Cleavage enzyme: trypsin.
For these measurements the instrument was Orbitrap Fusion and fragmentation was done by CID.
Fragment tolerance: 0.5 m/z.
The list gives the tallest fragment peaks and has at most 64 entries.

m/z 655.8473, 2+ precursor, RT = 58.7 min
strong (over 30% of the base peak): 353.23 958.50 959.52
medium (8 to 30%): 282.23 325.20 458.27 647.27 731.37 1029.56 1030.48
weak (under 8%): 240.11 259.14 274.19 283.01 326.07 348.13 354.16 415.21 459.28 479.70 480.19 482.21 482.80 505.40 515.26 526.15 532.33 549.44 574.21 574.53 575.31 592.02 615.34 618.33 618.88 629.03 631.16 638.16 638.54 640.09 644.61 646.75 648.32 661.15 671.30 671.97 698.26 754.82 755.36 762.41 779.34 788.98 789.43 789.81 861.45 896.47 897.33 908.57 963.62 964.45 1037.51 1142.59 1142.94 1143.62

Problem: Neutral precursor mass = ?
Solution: 1309.680 Da, the result of (m/z minus 1.00728) times 2.

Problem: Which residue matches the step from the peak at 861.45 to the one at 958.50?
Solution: The gap equals 97.05 and corresponds to proline (P), which has a residue mass of 97.05.

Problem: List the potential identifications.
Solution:
1. PALAPVTEEEVR - 99%

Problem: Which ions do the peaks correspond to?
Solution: y(2) at 274.19; y(4) at 532.33; y(6) at 762.41; y(7) at 861.45; y(8) at 958.50; y(9) at 1029.56; y(10) at 1142.59; b(3) at 282.23; b(4) at 353.23; b(6) at 549.44; b(10) at 1037.51; a(4) at 325.20; b(4) isotope at 354.16; y(8) isotope at 959.52; y(9) isotope at 1030.48